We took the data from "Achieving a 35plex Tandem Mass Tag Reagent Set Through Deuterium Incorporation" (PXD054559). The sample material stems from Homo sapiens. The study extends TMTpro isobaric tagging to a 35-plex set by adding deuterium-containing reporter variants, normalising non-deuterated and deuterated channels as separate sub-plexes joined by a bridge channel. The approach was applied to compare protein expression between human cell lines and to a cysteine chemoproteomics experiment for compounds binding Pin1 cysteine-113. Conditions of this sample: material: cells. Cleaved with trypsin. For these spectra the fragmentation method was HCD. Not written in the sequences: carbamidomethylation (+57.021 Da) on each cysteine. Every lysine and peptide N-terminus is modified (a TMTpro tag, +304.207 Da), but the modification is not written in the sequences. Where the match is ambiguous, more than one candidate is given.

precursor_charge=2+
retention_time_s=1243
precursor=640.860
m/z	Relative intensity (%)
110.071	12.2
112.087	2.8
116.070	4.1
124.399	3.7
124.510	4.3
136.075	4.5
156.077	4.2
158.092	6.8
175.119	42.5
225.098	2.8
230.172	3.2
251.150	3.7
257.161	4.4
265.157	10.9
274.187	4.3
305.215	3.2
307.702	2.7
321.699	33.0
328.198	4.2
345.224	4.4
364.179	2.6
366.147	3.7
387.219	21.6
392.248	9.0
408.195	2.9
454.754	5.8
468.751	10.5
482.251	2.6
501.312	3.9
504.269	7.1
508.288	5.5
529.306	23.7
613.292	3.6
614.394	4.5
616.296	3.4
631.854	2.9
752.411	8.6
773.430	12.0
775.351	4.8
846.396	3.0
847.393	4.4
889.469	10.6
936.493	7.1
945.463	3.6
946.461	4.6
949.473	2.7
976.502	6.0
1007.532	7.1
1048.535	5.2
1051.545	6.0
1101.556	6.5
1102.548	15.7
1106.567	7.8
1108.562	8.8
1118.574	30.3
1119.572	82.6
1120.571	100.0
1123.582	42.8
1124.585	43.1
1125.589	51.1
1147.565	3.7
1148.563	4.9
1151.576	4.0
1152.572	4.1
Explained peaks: y1 +R = 175.119 | y2 +V = 274.187 | y3 +A = 345.224 | y4 +Y = 508.288 | y6 +LM = 752.411 | y7 +H = 889.469 | b1 +S = 392.248 | b2 +H = 529.306 | b4 +LM = 773.430 | b4 2+ = 387.219 | b5 +Y = 936.493 | b5 2+ = 468.751 | b6 +A = 1007.532 | b6 2+ = 504.269 | y1-NH3 = 158.092 | y2-NH3 = 257.161 | y3-NH3 = 328.198 | a2 = 501.312 | a3 = 614.394 | precursor-H2O 2+ = 631.854 | internal MYA = 366.147 | internal LMY = 408.195 | immonium H = 110.071 | immonium R-NH3 = 112.087 | immonium Y = 136.075 | intact tag = 305.215
Rank 1: SHLMYAVR
Conf.: secure
Modified residues: only the fixed ones; Molecular formula: C51[13C]7H94N14[15N]2O14S; Calculated mass: 1279.7032 Da; Matched intensity: 30%; Cleavages seen: 6 of 7; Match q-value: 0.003; Observed mass: 1279.705 Da; Residues whose order the peaks leave open: L3-M4